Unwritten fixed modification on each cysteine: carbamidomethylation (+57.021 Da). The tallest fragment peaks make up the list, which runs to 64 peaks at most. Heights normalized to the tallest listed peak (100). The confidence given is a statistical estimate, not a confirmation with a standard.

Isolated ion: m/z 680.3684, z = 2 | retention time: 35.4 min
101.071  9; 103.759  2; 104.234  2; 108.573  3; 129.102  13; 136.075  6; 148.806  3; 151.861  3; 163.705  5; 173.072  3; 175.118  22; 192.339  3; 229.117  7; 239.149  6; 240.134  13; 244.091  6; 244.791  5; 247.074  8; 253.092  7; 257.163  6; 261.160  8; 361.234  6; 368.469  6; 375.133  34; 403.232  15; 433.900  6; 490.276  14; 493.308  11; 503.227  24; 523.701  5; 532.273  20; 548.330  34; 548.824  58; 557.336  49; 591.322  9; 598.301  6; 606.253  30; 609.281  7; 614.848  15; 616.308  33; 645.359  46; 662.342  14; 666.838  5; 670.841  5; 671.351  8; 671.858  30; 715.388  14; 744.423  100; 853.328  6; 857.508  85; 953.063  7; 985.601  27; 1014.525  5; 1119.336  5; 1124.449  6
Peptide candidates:
* MDQKIVLELDR [firm]
Molecular formula: C58H102N16O19S
Matched intensity: 74%
Backbone bonds with an ion: 9 of 10
Measured neutral mass: 1358.722 Da
Fragment ions:
- 101.071: imm(Q)
- 175.118: y_1
- 229.117: int LD
- 244.091: int DQ
- 247.074: b_2
- 257.163: int QK
- 375.133: b_3
- 403.232: y_3
- 493.308: y_8^2
- 503.227: b_4
- 532.273: y_4
- 548.330: y_9-18^2
- 548.824: y_9-17^2
- 557.336: y_9^2
- 598.301: b_5-18
- 614.848: y_10^2
- 616.308: b_5
- 645.359: y_5
- 671.858: parent-17^2
- 715.388: b_6
- 744.423: y_6
- 857.508: y_7
- 985.601: y_8

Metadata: Fragment ions were generated by HCD. Origin: chemical peptide synthesis.